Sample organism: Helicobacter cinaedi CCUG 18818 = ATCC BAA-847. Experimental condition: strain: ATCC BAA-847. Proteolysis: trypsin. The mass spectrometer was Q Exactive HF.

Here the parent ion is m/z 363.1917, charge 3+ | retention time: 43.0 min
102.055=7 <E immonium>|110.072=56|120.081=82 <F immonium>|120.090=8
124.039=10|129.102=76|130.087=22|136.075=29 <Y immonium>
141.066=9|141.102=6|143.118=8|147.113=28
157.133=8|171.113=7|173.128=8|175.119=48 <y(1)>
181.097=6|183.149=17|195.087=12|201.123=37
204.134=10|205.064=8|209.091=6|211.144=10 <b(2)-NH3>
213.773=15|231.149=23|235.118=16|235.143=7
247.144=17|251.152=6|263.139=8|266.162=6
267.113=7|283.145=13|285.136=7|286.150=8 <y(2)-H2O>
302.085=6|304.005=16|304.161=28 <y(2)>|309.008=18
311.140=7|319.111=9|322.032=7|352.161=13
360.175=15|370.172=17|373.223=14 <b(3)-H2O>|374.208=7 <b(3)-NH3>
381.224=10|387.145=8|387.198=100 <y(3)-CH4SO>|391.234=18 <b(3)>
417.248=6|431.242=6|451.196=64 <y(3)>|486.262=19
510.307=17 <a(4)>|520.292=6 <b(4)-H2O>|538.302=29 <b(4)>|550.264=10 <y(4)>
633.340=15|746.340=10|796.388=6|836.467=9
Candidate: KVYFVM(+15.99)ER [firm, 99%]
PTMs: oxidation on M6; Chemical formula: C50H78N12O13S; Explained intensity: 42%; Backbone bonds with an ion: 5 of 7; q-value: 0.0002